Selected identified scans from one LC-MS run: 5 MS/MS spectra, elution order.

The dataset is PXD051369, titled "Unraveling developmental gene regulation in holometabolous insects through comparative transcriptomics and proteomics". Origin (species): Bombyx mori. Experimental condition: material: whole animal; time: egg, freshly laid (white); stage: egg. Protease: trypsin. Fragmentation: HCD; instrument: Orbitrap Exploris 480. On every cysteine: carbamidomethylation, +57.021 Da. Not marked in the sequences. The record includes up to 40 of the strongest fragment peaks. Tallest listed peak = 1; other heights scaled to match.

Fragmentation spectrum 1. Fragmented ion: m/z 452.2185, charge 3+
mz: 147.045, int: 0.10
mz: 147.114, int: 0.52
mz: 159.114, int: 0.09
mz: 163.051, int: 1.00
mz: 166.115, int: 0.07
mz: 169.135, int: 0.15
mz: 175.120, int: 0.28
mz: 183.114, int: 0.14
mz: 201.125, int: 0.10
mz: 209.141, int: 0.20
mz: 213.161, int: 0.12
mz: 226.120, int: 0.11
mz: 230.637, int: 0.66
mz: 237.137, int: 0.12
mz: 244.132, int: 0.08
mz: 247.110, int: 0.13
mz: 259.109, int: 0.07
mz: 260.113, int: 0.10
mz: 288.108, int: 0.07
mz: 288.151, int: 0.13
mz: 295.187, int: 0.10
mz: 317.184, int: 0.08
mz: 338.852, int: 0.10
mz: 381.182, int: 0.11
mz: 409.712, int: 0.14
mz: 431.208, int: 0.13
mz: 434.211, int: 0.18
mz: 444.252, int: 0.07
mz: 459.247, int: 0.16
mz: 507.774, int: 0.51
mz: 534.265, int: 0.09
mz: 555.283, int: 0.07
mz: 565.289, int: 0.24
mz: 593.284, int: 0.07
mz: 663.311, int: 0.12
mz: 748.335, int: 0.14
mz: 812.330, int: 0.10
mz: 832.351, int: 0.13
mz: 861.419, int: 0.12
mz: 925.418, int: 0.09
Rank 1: VSDKLDCGVSM[Oxidation]K
Confidence: highly likely
Precursor mass error: +5.0 ppm | Explained intensity: 16% | Cleavages seen: 4 of 11
Assigned peaks:
mz: 147.045, int: 0.10 (unknown)
mz: 147.114, int: 0.52 (y1)
mz: 159.114, int: 0.09 (a2)
mz: 163.051, int: 1.00 (unknown)
mz: 166.115, int: 0.07 (unknown)
mz: 169.135, int: 0.15 (unknown)
mz: 175.120, int: 0.28 (unknown)
mz: 183.114, int: 0.14 (unknown)
mz: 201.125, int: 0.10 (unknown)
mz: 209.141, int: 0.20 (unknown)
mz: 213.161, int: 0.12 (unknown)
mz: 226.120, int: 0.11 (unknown)
mz: 230.637, int: 0.66 (unknown)
mz: 237.137, int: 0.12 (unknown)
mz: 244.132, int: 0.08 (unknown)
mz: 247.110, int: 0.13 (unknown)
mz: 259.109, int: 0.07 (unknown)
mz: 260.113, int: 0.10 (unknown)
mz: 288.108, int: 0.07 (unknown)
mz: 288.151, int: 0.13 (unknown)
mz: 295.187, int: 0.10 (unknown)
mz: 317.184, int: 0.08 (y3-CH4SO)
mz: 338.852, int: 0.10 (unknown)
mz: 381.182, int: 0.11 (y3)
mz: 409.712, int: 0.14 (unknown)
mz: 431.208, int: 0.13 (unknown)
mz: 434.211, int: 0.18 (unknown)
mz: 444.252, int: 0.07 (unknown)
mz: 459.247, int: 0.16 (unknown)
mz: 507.774, int: 0.51 (unknown)
mz: 534.265, int: 0.09 (unknown)
mz: 555.283, int: 0.07 (unknown)
mz: 565.289, int: 0.24 (unknown)
mz: 593.284, int: 0.07 (unknown)
mz: 663.311, int: 0.12 (unknown)
mz: 748.335, int: 0.14 (unknown)
mz: 812.330, int: 0.10 (y7)
mz: 832.351, int: 0.13 (unknown)
mz: 861.419, int: 0.12 (y8-CH4SO)
mz: 925.418, int: 0.09 (y8)

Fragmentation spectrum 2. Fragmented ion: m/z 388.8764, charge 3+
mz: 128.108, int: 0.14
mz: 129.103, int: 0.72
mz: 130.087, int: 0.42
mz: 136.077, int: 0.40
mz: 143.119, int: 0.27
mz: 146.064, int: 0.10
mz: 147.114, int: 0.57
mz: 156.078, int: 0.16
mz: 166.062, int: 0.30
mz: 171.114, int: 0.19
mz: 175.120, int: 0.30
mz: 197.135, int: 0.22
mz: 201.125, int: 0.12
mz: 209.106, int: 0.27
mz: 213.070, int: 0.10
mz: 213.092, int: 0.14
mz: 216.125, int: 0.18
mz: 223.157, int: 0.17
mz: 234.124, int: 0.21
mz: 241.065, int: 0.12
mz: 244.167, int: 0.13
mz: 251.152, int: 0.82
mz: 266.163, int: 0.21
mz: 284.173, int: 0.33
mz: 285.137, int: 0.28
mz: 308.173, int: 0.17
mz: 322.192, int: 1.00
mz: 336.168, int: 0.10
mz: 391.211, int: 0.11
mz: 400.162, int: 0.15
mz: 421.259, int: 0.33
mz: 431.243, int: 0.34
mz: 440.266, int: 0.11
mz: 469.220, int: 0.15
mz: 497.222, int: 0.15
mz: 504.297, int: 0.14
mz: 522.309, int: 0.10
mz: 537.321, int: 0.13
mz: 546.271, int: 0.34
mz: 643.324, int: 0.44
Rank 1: LHAVTPDFHK
Confidence: highly likely
Precursor mass error: -1.2 ppm | Explained intensity: 72% | Cleavages seen: 8 of 9
Assigned peaks:
mz: 128.108, int: 0.14 (unknown)
mz: 129.103, int: 0.72 (y1-H2O)
mz: 130.087, int: 0.42 (y1-NH3)
mz: 136.077, int: 0.40 (unknown)
mz: 143.119, int: 0.27 (internal AV-CO)
mz: 146.064, int: 0.10 (unknown)
mz: 147.114, int: 0.57 (y1)
mz: 156.078, int: 0.16 (unknown)
mz: 166.062, int: 0.30 (unknown)
mz: 171.114, int: 0.19 (internal AV)
mz: 175.120, int: 0.30 (unknown)
mz: 197.135, int: 0.22 (unknown)
mz: 201.125, int: 0.12 (internal VT)
mz: 209.106, int: 0.27 (internal HA)
mz: 213.070, int: 0.10 (unknown)
mz: 213.092, int: 0.14 (unknown)
mz: 216.125, int: 0.18 (y3++)
mz: 223.157, int: 0.17 (a2)
mz: 234.124, int: 0.21 (unknown)
mz: 241.065, int: 0.12 (unknown)
mz: 244.167, int: 0.13 (unknown)
mz: 251.152, int: 0.82 (b2)
mz: 266.163, int: 0.21 (y2-H2O)
mz: 284.173, int: 0.33 (y2)
mz: 285.137, int: 0.28 (internal FH)
mz: 308.173, int: 0.17 (internal HAV)
mz: 322.192, int: 1.00 (b3)
mz: 336.168, int: 0.10 (unknown)
mz: 391.211, int: 0.11 (unknown)
mz: 400.162, int: 0.15 (internal DFH)
mz: 421.259, int: 0.33 (b4)
mz: 431.243, int: 0.34 (y3)
mz: 440.266, int: 0.11 (unknown)
mz: 469.220, int: 0.15 (unknown)
mz: 497.222, int: 0.15 (internal PDFH)
mz: 504.297, int: 0.14 (b5-H2O)
mz: 522.309, int: 0.10 (b5)
mz: 537.321, int: 0.13 (unknown)
mz: 546.271, int: 0.34 (y4)
mz: 643.324, int: 0.44 (y5)

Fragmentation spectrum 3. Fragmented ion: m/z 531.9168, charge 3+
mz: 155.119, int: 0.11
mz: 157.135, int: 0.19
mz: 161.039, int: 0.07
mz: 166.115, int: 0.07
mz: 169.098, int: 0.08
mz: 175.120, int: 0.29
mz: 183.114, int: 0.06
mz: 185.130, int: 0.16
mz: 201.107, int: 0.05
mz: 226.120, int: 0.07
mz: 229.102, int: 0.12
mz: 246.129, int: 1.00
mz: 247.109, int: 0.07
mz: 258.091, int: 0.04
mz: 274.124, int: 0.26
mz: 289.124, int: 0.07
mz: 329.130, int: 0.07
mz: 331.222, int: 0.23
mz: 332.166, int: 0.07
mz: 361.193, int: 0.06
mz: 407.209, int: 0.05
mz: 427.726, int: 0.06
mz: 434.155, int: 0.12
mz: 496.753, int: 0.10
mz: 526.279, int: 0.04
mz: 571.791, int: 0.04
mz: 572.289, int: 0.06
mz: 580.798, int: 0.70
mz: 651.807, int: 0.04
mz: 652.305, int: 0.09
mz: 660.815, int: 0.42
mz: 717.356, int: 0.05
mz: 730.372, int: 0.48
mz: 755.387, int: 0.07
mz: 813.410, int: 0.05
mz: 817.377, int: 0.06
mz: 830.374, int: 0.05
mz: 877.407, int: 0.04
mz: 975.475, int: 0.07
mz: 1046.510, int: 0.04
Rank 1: CLCPAGYSAAPDRR
Confidence: highly likely
Precursor mass error: +6.1 ppm | Explained intensity: 69% | Cleavages seen: 6 of 13
Assigned peaks:
mz: 155.119, int: 0.11 (unknown)
mz: 157.135, int: 0.19 (unknown)
mz: 161.039, int: 0.07 (unknown)
mz: 166.115, int: 0.07 (y2++)
mz: 169.098, int: 0.08 (internal PA)
mz: 175.120, int: 0.29 (y1)
mz: 183.114, int: 0.06 (unknown)
mz: 185.130, int: 0.16 (unknown)
mz: 201.107, int: 0.05 (unknown)
mz: 226.120, int: 0.07 (internal PAG)
mz: 229.102, int: 0.12 (unknown)
mz: 246.129, int: 1.00 (a2)
mz: 247.109, int: 0.07 (unknown)
mz: 258.091, int: 0.04 (internal CP)
mz: 274.124, int: 0.26 (b2)
mz: 289.124, int: 0.07 (unknown)
mz: 329.130, int: 0.07 (internal CPA)
mz: 331.222, int: 0.23 (y2)
mz: 332.166, int: 0.07 (unknown)
mz: 361.193, int: 0.06 (unknown)
mz: 407.209, int: 0.05 (unknown)
mz: 427.726, int: 0.06 (unknown)
mz: 434.155, int: 0.12 (b3)
mz: 496.753, int: 0.10 (y9++)
mz: 526.279, int: 0.04 (y4-NH3)
mz: 571.791, int: 0.04 (y11-H2O++)
mz: 572.289, int: 0.06 (y11-NH3++)
mz: 580.798, int: 0.70 (y11++)
mz: 651.807, int: 0.04 (y12-H2O++)
mz: 652.305, int: 0.09 (y12-NH3++)
mz: 660.815, int: 0.42 (y12++)
mz: 717.356, int: 0.05 (y13++)
mz: 730.372, int: 0.48 (unknown)
mz: 755.387, int: 0.07 (y7-NH3)
mz: 813.410, int: 0.05 (unknown)
mz: 817.377, int: 0.06 (unknown)
mz: 830.374, int: 0.05 (unknown)
mz: 877.407, int: 0.04 (unknown)
mz: 975.475, int: 0.07 (y9-NH3)
mz: 1046.510, int: 0.04 (y10-NH3)

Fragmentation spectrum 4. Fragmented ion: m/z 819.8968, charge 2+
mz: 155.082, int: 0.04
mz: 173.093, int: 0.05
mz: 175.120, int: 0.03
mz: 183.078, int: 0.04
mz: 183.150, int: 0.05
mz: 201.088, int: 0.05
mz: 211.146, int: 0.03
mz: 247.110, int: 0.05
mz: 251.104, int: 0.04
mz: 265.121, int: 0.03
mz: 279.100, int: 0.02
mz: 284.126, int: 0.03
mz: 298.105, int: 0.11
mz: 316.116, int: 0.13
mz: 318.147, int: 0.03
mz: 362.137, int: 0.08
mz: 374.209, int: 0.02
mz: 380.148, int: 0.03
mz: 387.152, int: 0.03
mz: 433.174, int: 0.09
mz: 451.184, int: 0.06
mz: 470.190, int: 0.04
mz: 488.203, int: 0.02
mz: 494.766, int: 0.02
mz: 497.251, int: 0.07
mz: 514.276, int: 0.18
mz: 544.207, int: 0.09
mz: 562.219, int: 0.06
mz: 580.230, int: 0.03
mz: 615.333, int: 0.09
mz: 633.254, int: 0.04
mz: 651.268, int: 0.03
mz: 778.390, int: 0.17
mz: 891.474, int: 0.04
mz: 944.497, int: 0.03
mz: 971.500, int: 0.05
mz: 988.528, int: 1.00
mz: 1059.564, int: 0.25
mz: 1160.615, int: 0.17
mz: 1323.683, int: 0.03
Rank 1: EADYTAPIYTPQNR
Confidence: almost certain
Precursor mass error: +6.4 ppm | Explained intensity: 86% | Cleavages seen: 9 of 13
Assigned peaks:
mz: 155.082, int: 0.04 (unknown)
mz: 173.093, int: 0.05 (a2)
mz: 175.120, int: 0.03 (y1)
mz: 183.078, int: 0.04 (b2-H2O)
mz: 183.150, int: 0.05 (internal PI-CO)
mz: 201.088, int: 0.05 (b2)
mz: 211.146, int: 0.03 (internal PI)
mz: 247.110, int: 0.05 (internal YT-H2O)
mz: 251.104, int: 0.04 (internal DY-CO)
mz: 265.121, int: 0.03 (internal YT)
mz: 279.100, int: 0.02 (internal DY)
mz: 284.126, int: 0.03 (unknown)
mz: 298.105, int: 0.11 (b3-H2O)
mz: 316.116, int: 0.13 (b3)
mz: 318.147, int: 0.03 (unknown)
mz: 362.137, int: 0.08 (internal DYT-H2O)
mz: 374.209, int: 0.02 (internal PIY)
mz: 380.148, int: 0.03 (internal DYT)
mz: 387.152, int: 0.03 (unknown)
mz: 433.174, int: 0.09 (unknown)
mz: 451.184, int: 0.06 (internal ADYT)
mz: 470.190, int: 0.04 (unknown)
mz: 488.203, int: 0.02 (unknown)
mz: 494.766, int: 0.02 (y8++)
mz: 497.251, int: 0.07 (y4-NH3)
mz: 514.276, int: 0.18 (y4)
mz: 544.207, int: 0.09 (unknown)
mz: 562.219, int: 0.06 (b5-H2O)
mz: 580.230, int: 0.03 (b5)
mz: 615.333, int: 0.09 (unknown)
mz: 633.254, int: 0.04 (b6-H2O)
mz: 651.268, int: 0.03 (b6)
mz: 778.390, int: 0.17 (y6)
mz: 891.474, int: 0.04 (y7)
mz: 944.497, int: 0.03 (unknown)
mz: 971.500, int: 0.05 (y8-NH3)
mz: 988.528, int: 1.00 (y8)
mz: 1059.564, int: 0.25 (y9)
mz: 1160.615, int: 0.17 (y10)
mz: 1323.683, int: 0.03 (y11)

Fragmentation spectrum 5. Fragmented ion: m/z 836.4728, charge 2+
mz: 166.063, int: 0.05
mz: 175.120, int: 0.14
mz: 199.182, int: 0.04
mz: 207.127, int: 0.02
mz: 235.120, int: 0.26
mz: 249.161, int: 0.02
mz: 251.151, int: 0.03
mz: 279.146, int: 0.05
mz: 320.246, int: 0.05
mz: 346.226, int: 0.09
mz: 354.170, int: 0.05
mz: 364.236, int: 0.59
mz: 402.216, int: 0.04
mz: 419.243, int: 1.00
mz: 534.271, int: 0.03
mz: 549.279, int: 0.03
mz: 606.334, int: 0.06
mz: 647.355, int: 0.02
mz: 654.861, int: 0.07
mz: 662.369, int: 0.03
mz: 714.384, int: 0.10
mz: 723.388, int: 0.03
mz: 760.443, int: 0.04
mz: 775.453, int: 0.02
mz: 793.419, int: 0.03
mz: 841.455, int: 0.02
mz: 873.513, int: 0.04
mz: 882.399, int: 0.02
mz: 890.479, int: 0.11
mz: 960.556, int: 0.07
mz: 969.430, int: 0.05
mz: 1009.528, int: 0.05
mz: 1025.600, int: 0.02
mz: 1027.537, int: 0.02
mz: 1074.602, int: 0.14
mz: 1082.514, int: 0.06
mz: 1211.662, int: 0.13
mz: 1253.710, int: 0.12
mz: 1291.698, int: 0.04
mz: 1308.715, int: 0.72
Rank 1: ILHPHNSLLLDPFR
Confidence: almost certain
Precursor mass error: +3.2 ppm | Explained intensity: 86% | Cleavages seen: 10 of 13
Assigned peaks:
mz: 166.063, int: 0.05 (unknown)
mz: 175.120, int: 0.14 (y1)
mz: 199.182, int: 0.04 (a2)
mz: 207.127, int: 0.02 (internal HP-CO)
mz: 235.120, int: 0.26 (internal HP)
mz: 249.161, int: 0.02 (unknown)
mz: 251.151, int: 0.03 (internal LH)
mz: 279.146, int: 0.05 (unknown)
mz: 320.246, int: 0.05 (unknown)
mz: 346.226, int: 0.09 (b3-H2O)
mz: 354.170, int: 0.05 (unknown)
mz: 364.236, int: 0.59 (b3)
mz: 402.216, int: 0.04 (y3-NH3)
mz: 419.243, int: 1.00 (y3)
mz: 534.271, int: 0.03 (y4)
mz: 549.279, int: 0.03 (internal PHNSL)
mz: 606.334, int: 0.06 (y10++)
mz: 647.355, int: 0.02 (y5)
mz: 654.861, int: 0.07 (y11++)
mz: 662.369, int: 0.03 (internal PHNSLL)
mz: 714.384, int: 0.10 (y12-H2O++)
mz: 723.388, int: 0.03 (y12++)
mz: 760.443, int: 0.04 (y6)
mz: 775.453, int: 0.02 (unknown)
mz: 793.419, int: 0.03 (unknown)
mz: 841.455, int: 0.02 (unknown)
mz: 873.513, int: 0.04 (unknown)
mz: 882.399, int: 0.02 (unknown)
mz: 890.479, int: 0.11 (unknown)
mz: 960.556, int: 0.07 (y8)
mz: 969.430, int: 0.05 (unknown)
mz: 1009.528, int: 0.05 (unknown)
mz: 1025.600, int: 0.02 (b9)
mz: 1027.537, int: 0.02 (unknown)
mz: 1074.602, int: 0.14 (y9)
mz: 1082.514, int: 0.06 (unknown)
mz: 1211.662, int: 0.13 (y10)
mz: 1253.710, int: 0.12 (b11)
mz: 1291.698, int: 0.04 (y11-NH3)
mz: 1308.715, int: 0.72 (y11)